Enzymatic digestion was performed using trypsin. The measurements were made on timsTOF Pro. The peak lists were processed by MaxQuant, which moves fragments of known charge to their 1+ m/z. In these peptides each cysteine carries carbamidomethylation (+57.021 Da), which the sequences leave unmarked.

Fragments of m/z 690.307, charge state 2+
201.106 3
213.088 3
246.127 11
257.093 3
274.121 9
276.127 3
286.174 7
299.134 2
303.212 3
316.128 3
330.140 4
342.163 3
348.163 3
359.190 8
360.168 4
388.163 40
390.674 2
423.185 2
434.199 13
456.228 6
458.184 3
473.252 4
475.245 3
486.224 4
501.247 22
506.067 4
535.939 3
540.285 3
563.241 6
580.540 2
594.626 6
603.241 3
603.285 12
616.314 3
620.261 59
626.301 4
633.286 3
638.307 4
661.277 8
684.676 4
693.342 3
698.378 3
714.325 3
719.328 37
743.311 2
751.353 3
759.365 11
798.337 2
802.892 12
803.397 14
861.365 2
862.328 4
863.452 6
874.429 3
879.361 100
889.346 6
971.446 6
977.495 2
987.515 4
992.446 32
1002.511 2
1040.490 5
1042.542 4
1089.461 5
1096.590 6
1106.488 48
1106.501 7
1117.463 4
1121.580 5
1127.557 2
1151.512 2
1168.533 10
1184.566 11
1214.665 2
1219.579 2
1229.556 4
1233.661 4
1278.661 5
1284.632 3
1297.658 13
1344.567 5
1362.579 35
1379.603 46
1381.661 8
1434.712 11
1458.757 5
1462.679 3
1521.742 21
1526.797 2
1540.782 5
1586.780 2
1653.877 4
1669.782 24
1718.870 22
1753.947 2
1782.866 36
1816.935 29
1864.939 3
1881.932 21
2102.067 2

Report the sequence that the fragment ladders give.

For the precursor at m/z 690.307 in charge state 2+, the neutral mass is 1378.599 Da.

y series (read from the C-terminus; start 19.018, water plus a proton):
y 434.199: +415.181 = a gap, not read here
y 563.241: +129.042 = E
y 620.261: +57.020 = G
y 719.328: +99.067 = V
y 879.361: +160.033 = C(+57.02)
y 992.446: +113.085 = L/I
y 1106.488: +114.042 = N
y 1219.579: +113.091 = L/I
From: last y ion; to: whole peptide (MH+); difference: 160.03 = C(+57.02)

Reading from the N-terminal end, the b series starts at a proton (1.007):
b2 274.121: +273.114 = maybe C(+57.02) + L/I, or S + W; order not shown
b3 388.163: +114.042 = N
b4 501.247: +113.084 = L/I
b5 661.277: +160.030 = C(+57.02)

These steps get as far as CLNLCVGE(415.181 Da), leaving the gaps open. L stands for leucine or isoleucine, which have the same mass.

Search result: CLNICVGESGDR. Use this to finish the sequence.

415.181 = SGDR (calculated 415.182)
The peptide's calculated mass is 1378.597 Da.

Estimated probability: 0.99
Ion assignments:
  246.127 a2
  274.121 b2
  330.140 y3-NH3
  360.168 y7++
  388.163 b3
  434.199 y4
  473.252 a4
  501.247 b4
  563.241 y5
  603.241 y6-NH3
  620.261 y6
  633.286 a5
  661.277 b5
  719.328 y7
  862.328 y8-NH3
  879.361 y8
  992.446 y9
  1089.461 y10-NH3
  1106.488 y10
  1219.579 y11
  1379.603 precursor